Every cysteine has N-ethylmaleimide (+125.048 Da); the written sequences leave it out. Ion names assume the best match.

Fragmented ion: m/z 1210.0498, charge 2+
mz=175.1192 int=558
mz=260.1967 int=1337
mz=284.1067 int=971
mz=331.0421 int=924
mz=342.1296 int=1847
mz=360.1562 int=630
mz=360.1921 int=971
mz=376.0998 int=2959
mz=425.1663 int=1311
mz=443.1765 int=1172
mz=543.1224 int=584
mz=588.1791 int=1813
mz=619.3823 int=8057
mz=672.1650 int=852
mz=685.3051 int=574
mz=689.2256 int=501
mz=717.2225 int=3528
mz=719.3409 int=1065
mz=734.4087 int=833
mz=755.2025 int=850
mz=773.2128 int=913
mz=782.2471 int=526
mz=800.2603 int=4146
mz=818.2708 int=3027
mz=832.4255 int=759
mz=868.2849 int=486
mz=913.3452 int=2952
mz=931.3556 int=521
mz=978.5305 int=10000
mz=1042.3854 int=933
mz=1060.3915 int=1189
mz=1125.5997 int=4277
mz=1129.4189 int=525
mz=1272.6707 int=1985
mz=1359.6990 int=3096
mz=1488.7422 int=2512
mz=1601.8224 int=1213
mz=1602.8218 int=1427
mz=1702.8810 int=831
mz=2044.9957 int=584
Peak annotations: y2 = 260.1967, y5 = 619.3823, y6 = 734.4087, y8 = 978.5305, y9 = 1125.5997, y10 = 1272.6707, y11 = 1359.6990, y12 = 1488.7422, y13 = 1601.8224, y14 = 1702.8810, b2 = 376.0998, b4 = 588.1791, b5 = 717.2225, b6 = 818.2708, b7 = 931.3556, b8 = 1060.3915, b6-H2O = 800.2603, b7-H2O = 913.3452, b8-H2O = 1042.3854, b9-H2O = 1129.4189, a5 = 689.2256, internal PDE = 342.1296, internal PFD = 360.1562, internal PYV = 360.1921, internal PDET = 443.1765, internal PDETLE = 685.3051, internal PFDPYV = 719.3409, y13 M+1 = 1602.8218
Best candidate: CM(ox)PDETLESFFPFDPYVLK, probability 99%
Chemical formula: C113H159N21O34S2 | Error: +2.1 ppm | Intensity explained: 87% | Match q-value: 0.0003 | Species: Drosophila melanogaster

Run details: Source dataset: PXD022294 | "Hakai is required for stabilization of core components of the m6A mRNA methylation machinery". Sample source (organism): Drosophila melanogaster. Recorded for this sample: strain: S2R+; material: cells; silac mix: Hakai knockdown (heavy) vs lacZ control knockdown (light), forward. Proteolytic enzyme: trypsin. MS instrument: Q Exactive Plus | fragmentation: HCD.